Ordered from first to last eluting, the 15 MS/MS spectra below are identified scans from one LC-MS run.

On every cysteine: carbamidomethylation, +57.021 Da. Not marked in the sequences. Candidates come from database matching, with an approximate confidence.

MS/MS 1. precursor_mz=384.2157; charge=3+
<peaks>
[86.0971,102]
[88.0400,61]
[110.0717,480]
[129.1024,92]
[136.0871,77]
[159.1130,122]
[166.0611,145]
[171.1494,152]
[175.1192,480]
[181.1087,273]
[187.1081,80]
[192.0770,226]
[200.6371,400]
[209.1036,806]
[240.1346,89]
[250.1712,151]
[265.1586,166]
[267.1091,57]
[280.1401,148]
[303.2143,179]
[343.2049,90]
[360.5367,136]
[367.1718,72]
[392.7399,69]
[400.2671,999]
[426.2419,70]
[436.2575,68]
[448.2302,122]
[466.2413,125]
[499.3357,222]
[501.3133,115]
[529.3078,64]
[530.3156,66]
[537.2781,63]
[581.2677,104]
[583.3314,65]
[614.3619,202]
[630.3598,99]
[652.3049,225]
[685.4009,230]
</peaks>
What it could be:
* AHASVADVPKR - 99%
Calculated mass: 1149.6255 Da; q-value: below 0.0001
Annotated peaks: 175.12 (y1); 303.21 (y2); 400.27 (y3); 200.64 (y3++); 499.34 (y4); 250.17 (y4++); 614.36 (y5); 685.40 (y6); 343.20 (y6++); 392.74 (y7++); 436.26 (y8++); 360.54 (y10+++); 209.10 (b2); 280.14 (b3); 367.17 (b4); 466.24 (b5); 537.28 (b6); 652.30 (b7); 448.23 (b5-H2O); 181.11 (a2); 159.11 (int(SV-CO)); 187.11 (int(SV)); 88.04 (D immonium); 110.07 (H immonium)

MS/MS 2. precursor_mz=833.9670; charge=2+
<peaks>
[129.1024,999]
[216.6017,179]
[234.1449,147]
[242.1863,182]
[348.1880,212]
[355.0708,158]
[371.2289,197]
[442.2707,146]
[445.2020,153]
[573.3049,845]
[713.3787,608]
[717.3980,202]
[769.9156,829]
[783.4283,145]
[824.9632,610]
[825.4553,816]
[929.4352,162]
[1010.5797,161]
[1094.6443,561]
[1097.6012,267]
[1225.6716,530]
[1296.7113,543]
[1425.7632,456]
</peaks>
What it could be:
* KLEAGASARPLPQNSK - 99%
Calculated mass: 1665.9162 Da; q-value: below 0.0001
Annotated peaks: 234.14 (y2); 348.19 (y3); 573.30 (y5); 783.43 (y7); 1010.58 (y9); 1097.60 (y10); 1225.67 (y12); 1296.71 (y13); 1425.76 (y14); 713.38 (y14++); 769.92 (y15++); 242.19 (b2); 371.23 (b3); 442.27 (b4); 1094.64 (b11); 717.40 (b14++); 129.10 (y1-H2O); 824.96 (precursor-H2O++); 825.46 (precursor-NH3++)

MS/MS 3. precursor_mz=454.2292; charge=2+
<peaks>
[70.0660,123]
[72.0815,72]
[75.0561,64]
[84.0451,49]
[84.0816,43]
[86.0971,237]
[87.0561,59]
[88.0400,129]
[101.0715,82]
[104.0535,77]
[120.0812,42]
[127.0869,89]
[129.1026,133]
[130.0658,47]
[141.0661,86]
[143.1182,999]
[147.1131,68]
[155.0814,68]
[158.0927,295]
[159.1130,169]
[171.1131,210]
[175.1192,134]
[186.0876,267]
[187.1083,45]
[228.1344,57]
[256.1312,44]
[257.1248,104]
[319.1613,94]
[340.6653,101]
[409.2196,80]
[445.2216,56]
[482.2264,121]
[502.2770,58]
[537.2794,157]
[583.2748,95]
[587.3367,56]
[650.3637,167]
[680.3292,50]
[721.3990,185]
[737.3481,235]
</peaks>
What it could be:
* GIGPTYGDK - 99%
Calculated mass: 906.4447 Da; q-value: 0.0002
Annotated peaks: 147.11 (y1); 319.16 (y3); 482.23 (y4); 583.27 (y5); 680.33 (y6); 340.67 (y6++); 737.35 (y7); 171.11 (b2); 228.13 (b3); 129.10 (y1-H2O); 143.12 (a2); 445.22 (precursor-H2O++); 127.09 (int(GP-CO)); 155.08 (int(GP)); 256.13 (int(GPT)); 70.07 (P immonium); 84.08 (K-NH3 immonium); 86.10 (L/I immonium); 88.04 (D immonium)

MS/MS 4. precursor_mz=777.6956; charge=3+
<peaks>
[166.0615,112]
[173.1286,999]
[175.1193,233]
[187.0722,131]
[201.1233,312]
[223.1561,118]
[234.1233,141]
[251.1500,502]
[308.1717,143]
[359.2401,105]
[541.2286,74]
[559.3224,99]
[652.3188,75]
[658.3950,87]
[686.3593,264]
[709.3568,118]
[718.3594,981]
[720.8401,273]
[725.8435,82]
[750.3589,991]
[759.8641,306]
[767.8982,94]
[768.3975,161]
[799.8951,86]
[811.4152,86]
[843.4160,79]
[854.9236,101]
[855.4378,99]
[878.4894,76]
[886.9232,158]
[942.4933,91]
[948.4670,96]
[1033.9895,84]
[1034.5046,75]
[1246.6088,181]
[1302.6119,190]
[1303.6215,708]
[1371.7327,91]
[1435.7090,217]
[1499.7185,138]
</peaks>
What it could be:
* SLGDGESSVPM[Oxidation]GQQHM[Oxidation]VAEALR - 90%
Calculated mass: 2330.0631 Da; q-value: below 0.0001
Annotated peaks: 175.12 (y1); 359.24 (y3); 559.32 (y5); 658.40 (y6); 942.49 (y8); 1499.72 (y13); 750.36 (y13++); 799.90 (y14++); 843.42 (y15++); 886.92 (y16++); 201.12 (b2); 878.49 (y8-CH4SO); 1435.71 (y13-CH4SO); 718.36 (y13-CH4SO++); 767.90 (y14-CH4SO++); 811.42 (y15-CH4SO++); 854.92 (y16-CH4SO++); 541.23 (b6-H2O); 173.13 (a2); 768.40 (y14-CH4SO++ isotope)

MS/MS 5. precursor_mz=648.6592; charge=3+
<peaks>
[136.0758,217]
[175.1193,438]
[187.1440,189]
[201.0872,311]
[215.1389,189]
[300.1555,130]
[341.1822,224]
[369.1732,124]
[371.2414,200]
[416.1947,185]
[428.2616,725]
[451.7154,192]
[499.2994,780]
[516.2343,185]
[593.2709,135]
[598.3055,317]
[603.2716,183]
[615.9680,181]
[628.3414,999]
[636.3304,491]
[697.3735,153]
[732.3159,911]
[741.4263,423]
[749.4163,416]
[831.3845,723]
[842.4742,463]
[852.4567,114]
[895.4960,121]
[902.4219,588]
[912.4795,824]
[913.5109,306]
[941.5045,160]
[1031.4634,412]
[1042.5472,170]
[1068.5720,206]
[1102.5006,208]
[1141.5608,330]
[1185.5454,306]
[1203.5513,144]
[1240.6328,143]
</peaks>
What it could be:
* RSETEEVAEATLEAGPVR - 99%
Calculated mass: 1942.9596 Da; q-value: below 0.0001
Annotated peaks: 175.12 (y1); 371.24 (y3); 428.26 (y4); 499.30 (y5); 628.34 (y6); 741.43 (y7); 842.47 (y8); 913.51 (y9); 1042.55 (y10); 603.27 (b5); 732.32 (b6); 831.38 (b7); 416.19 (b7++); 902.42 (b8); 451.72 (b8++); 1031.46 (b9); 516.23 (b9++); 1102.50 (b10); 1203.55 (b11); 895.50 (y9-H2O); 1185.55 (b11-H2O); 593.27 (b11-H2O++); 187.14 (int(TL-CO)); 201.09 (int(AE)); 215.14 (int(TL)); 300.16 (int(EVA))

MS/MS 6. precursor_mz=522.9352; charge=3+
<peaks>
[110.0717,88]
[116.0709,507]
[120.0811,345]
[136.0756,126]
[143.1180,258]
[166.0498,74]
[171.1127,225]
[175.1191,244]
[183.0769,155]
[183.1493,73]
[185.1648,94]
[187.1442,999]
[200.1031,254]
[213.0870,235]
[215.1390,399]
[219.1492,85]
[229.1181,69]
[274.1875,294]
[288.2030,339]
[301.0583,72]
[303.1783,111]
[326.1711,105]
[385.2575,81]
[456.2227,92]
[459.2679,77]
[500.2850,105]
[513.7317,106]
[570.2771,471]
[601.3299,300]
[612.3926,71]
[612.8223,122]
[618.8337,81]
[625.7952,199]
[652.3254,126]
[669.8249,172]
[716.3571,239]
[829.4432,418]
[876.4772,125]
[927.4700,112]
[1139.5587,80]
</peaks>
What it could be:
* AQLDYLREHPDIP - 90%
Calculated mass: 1565.7838 Da; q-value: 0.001
Annotated peaks: 116.07 (y1); 200.10 (b2); 669.82 (b11++); 326.17 (y3-H2O); 183.08 (b2-NH3); 110.07 (H immonium); 136.08 (Y immonium)

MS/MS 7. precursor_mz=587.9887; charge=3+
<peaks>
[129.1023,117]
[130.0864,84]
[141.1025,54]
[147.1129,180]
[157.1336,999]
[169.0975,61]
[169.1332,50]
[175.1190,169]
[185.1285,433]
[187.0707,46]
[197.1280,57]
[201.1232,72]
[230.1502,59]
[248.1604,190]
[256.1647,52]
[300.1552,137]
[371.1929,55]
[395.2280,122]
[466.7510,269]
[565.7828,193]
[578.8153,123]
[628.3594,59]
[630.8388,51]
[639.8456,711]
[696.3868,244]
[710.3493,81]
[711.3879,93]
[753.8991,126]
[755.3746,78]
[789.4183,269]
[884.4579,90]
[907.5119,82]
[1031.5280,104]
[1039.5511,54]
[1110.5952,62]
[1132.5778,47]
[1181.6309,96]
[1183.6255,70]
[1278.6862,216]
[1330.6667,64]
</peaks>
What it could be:
* ALADLPAAERPYVFTK - 99%
Calculated mass: 1760.9461 Da; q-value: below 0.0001
Annotated peaks: 147.11 (y1); 248.16 (y2); 395.23 (y3); 1039.55 (y8); 1110.60 (y9); 1181.63 (y10); 1278.69 (y11); 639.85 (y11++); 696.39 (y12++); 753.90 (y13++); 789.42 (y14++); 185.13 (b2); 256.16 (b3); 371.19 (b4); 129.10 (y1-H2O); 130.09 (y1-NH3); 230.15 (y2-H2O); 630.84 (y11-H2O++); 157.13 (a2); 141.10 (int(PA-CO)); 169.10 (int(PA)); 187.07 (int(AD)); 300.16 (int(LAD))

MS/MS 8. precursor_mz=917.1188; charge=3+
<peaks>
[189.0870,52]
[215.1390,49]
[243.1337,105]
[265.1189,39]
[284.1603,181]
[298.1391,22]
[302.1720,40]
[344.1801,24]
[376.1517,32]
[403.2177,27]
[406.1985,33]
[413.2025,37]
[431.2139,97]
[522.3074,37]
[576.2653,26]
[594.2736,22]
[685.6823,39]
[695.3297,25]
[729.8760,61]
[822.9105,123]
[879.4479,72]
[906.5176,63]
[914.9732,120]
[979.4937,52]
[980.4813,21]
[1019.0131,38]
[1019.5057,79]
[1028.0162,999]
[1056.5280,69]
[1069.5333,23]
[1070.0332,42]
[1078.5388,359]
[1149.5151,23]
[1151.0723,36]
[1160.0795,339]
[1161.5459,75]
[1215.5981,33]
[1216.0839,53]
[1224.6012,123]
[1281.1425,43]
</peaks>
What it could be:
* STLEYTPEALGESAAAHDRVETFVR - 99%
Calculated mass: 2748.3355 Da; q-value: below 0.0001
Annotated peaks: 522.31 (y4); 906.52 (y7); 729.88 (y13++); 822.91 (y15++); 879.45 (y16++); 914.97 (y17++); 979.49 (y18++); 1028.02 (y19++); 1078.54 (y20++); 1160.08 (y21++); 1224.60 (y22++); 1281.14 (y23++); 189.09 (b2); 302.17 (b3); 431.21 (b4); 594.27 (b5); 695.33 (b6); 1019.01 (y19-H2O++); 1019.51 (y19-NH3++); 1069.53 (y20-H2O++); 1070.03 (y20-NH3++); 1151.07 (y21-H2O++); 1215.60 (y22-H2O++); 1216.08 (y22-NH3++); 284.16 (b3-H2O); 413.20 (b4-H2O); 576.27 (b5-H2O); 403.22 (a4); 215.14 (int(TL)); 243.13 (int(LE)); 265.12 (int(YT)); 298.14 (int(PEA)); 344.18 (int(TLE)); 406.20 (int(LEY))

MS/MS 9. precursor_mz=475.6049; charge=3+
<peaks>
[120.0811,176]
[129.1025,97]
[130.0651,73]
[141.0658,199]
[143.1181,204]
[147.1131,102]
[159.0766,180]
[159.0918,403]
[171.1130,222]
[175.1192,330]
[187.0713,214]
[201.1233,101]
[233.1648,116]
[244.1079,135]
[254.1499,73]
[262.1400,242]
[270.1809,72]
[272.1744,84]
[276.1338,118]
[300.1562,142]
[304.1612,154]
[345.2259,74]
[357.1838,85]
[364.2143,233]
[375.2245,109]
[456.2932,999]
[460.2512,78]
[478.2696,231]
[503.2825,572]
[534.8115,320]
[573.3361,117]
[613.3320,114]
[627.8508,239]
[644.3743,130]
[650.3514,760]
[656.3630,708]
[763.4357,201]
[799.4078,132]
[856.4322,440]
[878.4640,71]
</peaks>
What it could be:
* IGWILDRDPALR - 99%
Calculated mass: 1423.7936 Da; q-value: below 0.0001
Annotated peaks: 175.12 (y1); 456.29 (y4); 364.21 (y6++); 478.27 (y8++); 534.81 (y9++); 627.85 (y10++); 656.36 (y11++); 171.11 (b2); 143.12 (a2); 244.11 (int(GW)); 159.09 (W immonium)

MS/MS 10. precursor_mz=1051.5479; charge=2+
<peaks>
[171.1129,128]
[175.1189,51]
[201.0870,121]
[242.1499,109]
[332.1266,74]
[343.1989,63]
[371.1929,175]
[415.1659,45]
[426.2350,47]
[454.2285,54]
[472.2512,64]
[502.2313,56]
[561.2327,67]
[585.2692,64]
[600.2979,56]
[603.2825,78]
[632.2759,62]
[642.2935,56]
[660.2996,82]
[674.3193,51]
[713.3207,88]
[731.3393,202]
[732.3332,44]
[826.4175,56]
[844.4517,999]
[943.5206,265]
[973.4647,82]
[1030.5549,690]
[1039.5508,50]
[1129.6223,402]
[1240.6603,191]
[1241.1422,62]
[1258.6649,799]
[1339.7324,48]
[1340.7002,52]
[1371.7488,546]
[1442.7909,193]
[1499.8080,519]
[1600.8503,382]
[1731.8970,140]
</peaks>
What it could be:
* AVAEMTGAIEVSVPRPVSSTT - 99%
Calculated mass: 2101.0725 Da; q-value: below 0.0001
Annotated peaks: 844.45 (y8); 943.52 (y9); 1030.55 (y10); 1129.62 (y11); 1258.66 (y12); 1371.75 (y13); 1442.79 (y14); 1499.81 (y15); 1600.85 (y16); 1731.90 (y17); 171.11 (b2); 242.15 (b3); 371.19 (b4); 502.23 (b5); 603.28 (b6); 660.30 (b7); 731.34 (b8); 973.46 (b10); 1240.66 (y12-H2O); 585.27 (b6-H2O); 642.29 (b7-H2O); 826.42 (b9-H2O); 343.20 (a4); 201.09 (int(AE)); 332.13 (int(AEM))

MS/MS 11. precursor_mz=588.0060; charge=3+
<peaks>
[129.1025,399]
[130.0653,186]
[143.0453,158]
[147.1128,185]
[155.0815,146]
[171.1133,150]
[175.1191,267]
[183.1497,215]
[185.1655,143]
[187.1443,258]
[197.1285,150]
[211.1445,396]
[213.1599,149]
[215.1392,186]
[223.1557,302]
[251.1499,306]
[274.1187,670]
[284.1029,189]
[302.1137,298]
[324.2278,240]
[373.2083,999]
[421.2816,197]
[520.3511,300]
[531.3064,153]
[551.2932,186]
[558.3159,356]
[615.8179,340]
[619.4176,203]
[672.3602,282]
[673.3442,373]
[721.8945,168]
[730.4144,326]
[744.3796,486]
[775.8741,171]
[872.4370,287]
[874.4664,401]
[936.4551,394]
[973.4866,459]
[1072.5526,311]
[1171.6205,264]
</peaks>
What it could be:
* LGPPLIVVTQADFHVR - 99%
Calculated mass: 1760.9937 Da; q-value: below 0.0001
Annotated peaks: 175.12 (y1); 558.32 (y4); 673.34 (y5); 744.38 (y6); 872.44 (y7); 973.49 (y8); 1072.55 (y9); 1171.62 (y10); 531.31 (y14+++); 171.11 (b2); 324.23 (int(PLI)); 421.28 (int(PPLI)); 520.35 (int(PPLIV)); 619.42 (int(PPLIVV))

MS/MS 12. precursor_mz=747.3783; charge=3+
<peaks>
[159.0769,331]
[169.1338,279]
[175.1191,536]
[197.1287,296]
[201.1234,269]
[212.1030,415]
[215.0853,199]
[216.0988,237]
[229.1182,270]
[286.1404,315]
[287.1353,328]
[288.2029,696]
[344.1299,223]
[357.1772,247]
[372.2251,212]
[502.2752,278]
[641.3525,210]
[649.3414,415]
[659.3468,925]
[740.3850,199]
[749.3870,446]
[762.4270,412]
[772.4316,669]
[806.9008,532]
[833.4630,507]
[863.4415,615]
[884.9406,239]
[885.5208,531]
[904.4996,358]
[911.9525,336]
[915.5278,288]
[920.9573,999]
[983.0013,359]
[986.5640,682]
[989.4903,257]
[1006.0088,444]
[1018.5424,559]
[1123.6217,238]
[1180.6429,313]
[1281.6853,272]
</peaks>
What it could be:
* ASAGLDLDTDTGHTLLGALQDR - 99%
Calculated mass: 2239.1081 Da; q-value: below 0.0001
Annotated peaks: 175.12 (y1); 659.35 (y6); 772.43 (y7); 885.52 (y8); 986.56 (y9); 1123.62 (y10); 1180.64 (y11); 1281.69 (y12); 641.35 (y12++); 749.39 (y14++); 806.90 (y15++); 863.44 (y16++); 920.96 (y17++); 1006.01 (y19++); 159.08 (b2); 287.14 (b4); 740.39 (y14-H2O++); 212.10 (b3-H2O); 201.12 (int(LD-CO)); 216.10 (int(SAG)); 229.12 (int(LD)); 286.14 (int(GLD)); 357.18 (int(LQD))

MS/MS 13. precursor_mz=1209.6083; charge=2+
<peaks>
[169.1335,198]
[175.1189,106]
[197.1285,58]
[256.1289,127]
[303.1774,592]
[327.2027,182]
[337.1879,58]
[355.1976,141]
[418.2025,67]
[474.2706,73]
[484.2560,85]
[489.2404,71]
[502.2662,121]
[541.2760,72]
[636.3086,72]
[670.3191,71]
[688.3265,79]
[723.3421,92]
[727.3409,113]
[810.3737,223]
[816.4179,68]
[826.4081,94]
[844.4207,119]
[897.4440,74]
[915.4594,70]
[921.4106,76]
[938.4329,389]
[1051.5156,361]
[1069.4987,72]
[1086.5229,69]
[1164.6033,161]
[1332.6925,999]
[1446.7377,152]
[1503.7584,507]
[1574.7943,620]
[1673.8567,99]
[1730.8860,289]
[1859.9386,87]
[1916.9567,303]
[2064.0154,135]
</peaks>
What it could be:
* TGPVFGEGVAGNPALIQSSFADGAR - 99%
Calculated mass: 2417.1975 Da; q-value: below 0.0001
Annotated peaks: 175.12 (y1); 303.18 (y3); 418.20 (y4); 489.24 (y5); 636.31 (y6); 723.34 (y7); 810.37 (y8); 938.43 (y9); 1051.52 (y10); 1164.60 (y11); 1332.69 (y13); 1446.74 (y14); 1503.76 (y15); 1574.79 (y16); 1673.86 (y17); 1730.89 (y18); 1859.94 (y19); 1916.96 (y20); 2064.02 (y21); 256.13 (b3); 355.20 (b4); 502.27 (b5); 688.33 (b7); 844.42 (b9); 915.46 (b10); 1086.52 (b12); 921.41 (y9-NH3); 337.19 (b4-H2O); 484.26 (b5-H2O); 541.28 (b6-H2O); 670.32 (b7-H2O); 727.34 (b8-H2O); 826.41 (b9-H2O); 897.44 (b10-H2O); 1069.50 (b12-NH3); 327.20 (a4); 474.27 (a5); 169.13 (int(PV-CO)); 197.13 (int(PV))

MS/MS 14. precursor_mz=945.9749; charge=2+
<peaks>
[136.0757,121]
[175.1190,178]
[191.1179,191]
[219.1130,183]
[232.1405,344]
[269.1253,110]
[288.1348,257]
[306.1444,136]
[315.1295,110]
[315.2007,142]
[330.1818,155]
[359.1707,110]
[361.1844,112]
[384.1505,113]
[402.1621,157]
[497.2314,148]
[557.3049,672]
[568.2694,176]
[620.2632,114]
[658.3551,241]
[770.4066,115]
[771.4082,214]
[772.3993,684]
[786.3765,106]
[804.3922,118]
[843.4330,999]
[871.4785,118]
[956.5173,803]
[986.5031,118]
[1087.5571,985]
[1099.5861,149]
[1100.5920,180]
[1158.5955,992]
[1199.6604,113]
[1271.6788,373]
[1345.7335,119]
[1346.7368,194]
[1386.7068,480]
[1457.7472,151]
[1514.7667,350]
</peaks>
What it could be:
* AFSAGADLAMLANTPVEGR - 99%
Calculated mass: 1889.9305 Da; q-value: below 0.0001
Annotated peaks: 175.12 (y1); 232.14 (y2); 361.18 (y3); 557.30 (y5); 658.36 (y6); 772.40 (y7); 843.43 (y8); 956.52 (y9); 1087.56 (y10); 1158.60 (y11); 1271.68 (y12); 1386.71 (y13); 1457.75 (y14); 1514.77 (y15); 219.11 (b2); 306.14 (b3); 620.26 (b7); 804.39 (b9); 288.13 (b3-H2O); 359.17 (b4-H2O); 786.38 (b9-H2O); 191.12 (a2); 315.13 (int(AGAD))

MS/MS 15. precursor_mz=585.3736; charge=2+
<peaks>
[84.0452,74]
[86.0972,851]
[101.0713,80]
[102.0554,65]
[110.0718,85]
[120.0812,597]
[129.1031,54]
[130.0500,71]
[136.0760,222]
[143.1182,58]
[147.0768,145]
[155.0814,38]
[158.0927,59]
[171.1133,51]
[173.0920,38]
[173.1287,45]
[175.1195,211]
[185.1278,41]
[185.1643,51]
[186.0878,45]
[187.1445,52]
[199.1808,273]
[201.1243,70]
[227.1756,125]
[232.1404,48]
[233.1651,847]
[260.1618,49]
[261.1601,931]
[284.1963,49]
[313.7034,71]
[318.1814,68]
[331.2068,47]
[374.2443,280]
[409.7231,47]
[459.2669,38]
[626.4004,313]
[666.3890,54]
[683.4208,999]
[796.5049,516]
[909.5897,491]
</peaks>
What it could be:
* FILIGPAGLLR - 99%
Calculated mass: 1168.7332 Da; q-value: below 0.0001
Annotated peaks: 175.12 (y1); 626.40 (y6); 313.70 (y6++); 683.42 (y7); 796.50 (y8); 909.59 (y9); 261.16 (b2); 374.24 (b3); 158.09 (y1-NH3); 666.39 (y7-NH3); 233.17 (a2); 143.12 (int(IG-CO)); 155.08 (int(GP)); 171.11 (int(IG)); 199.18 (int(IL-CO)); 227.18 (int(IL)); 284.20 (int(LIG)); 86.10 (L/I immonium); 120.08 (F immonium)

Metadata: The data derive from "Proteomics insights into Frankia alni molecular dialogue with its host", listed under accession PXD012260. Species sampled: Frankia alni ACN14a. Sample details: strain: ACN14a. Enzyme: trypsin. The measurements were made on Q Exactive.